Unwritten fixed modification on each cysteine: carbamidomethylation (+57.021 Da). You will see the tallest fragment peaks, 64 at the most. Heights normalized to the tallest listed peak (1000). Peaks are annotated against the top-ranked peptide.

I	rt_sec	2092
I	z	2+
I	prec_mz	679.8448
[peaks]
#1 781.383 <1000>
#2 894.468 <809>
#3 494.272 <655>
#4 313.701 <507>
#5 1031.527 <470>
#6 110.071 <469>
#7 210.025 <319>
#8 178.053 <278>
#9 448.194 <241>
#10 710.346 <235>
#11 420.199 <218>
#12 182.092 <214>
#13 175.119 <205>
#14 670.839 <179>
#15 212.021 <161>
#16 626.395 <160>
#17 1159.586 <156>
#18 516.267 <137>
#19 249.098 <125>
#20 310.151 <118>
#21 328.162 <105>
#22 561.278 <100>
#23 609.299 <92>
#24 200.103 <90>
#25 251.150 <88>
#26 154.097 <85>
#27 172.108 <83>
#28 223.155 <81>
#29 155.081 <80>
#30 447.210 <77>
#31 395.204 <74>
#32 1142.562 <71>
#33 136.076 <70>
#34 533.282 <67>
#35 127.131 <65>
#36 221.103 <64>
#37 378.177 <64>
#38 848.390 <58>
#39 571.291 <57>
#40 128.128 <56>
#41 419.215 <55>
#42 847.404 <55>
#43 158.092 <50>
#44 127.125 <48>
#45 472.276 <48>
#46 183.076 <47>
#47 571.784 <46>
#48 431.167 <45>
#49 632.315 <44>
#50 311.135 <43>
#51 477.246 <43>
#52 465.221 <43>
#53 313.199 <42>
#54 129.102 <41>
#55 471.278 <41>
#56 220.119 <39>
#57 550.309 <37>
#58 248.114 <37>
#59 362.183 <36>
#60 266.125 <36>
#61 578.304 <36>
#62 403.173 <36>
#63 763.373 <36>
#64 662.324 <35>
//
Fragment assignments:
m/z 175.119: y1+
m/z 395.204: y3+
m/z 494.272: y4+
m/z 609.299: y5+
m/z 710.346: y6+
m/z 781.383: y7+
m/z 894.468: y8+
m/z 1031.527: y9+
m/z 516.267: y9++
m/z 1159.586: y10+
m/z 200.103: b2+
m/z 328.162: b3+
m/z 465.221: b4+
m/z 578.304: b5+
m/z 158.092: y1-NH3+
m/z 378.177: y3-NH3+
m/z 477.246: y4-NH3+
m/z 763.373: y7-H2O+
m/z 1142.562: y10-NH3+
m/z 571.291: y10-H2O++
m/z 571.784: y10-NH3++
m/z 182.092: b2-H2O+
m/z 183.076: b2-NH3+
m/z 310.151: b3-H2O+
m/z 311.135: b3-NH3+
m/z 447.210: b4-H2O+
m/z 448.194: b4-NH3+
m/z 561.278: b5-NH3+
m/z 632.315: b6-NH3+
m/z 847.404: b8-H2O+
m/z 848.390: b8-NH3+
m/z 172.108: a2+
m/z 550.309: a5+
m/z 670.839: precursor-H2O++
m/z 223.155: int(HL-CO)
m/z 251.150: int(HL)
m/z 266.125: int(QH)
m/z 110.071: Imm-H
m/z 136.076: Imm-Y
Possible identities: {"QAQHLATDVGYR": 0.99}
Modifications: none; Chemical formula: C58H91N19O19; Monoisotopic mass: 1357.6739 Da; Intensity explained: 71%; Bonds covered: 9 of 11; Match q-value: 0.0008; Precursor neutral mass: 1357.675 Da

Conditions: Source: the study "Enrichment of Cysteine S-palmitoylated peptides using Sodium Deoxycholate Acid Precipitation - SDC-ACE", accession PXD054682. Organisms in this study: Acyrthosiphon pisum and Mus musculus. Experimental condition: material: tissue membrane protein fraction (pooled TMT mix of six tissues); tmt channels: kidney, heart, brain, liver, brown adipose tissue, white adipose tissue (2 replicates each), tissue mixture; extract: SDC-ACE enriched de-palmitoylated peptides; method: TMTpro labelling, high pH RP fractionation, Orbitrap Exploris 480, HCD; fraction: high pH fraction 02. Proteins were cut into peptides with trypsin. The spectra were recorded with HCD fragmentation.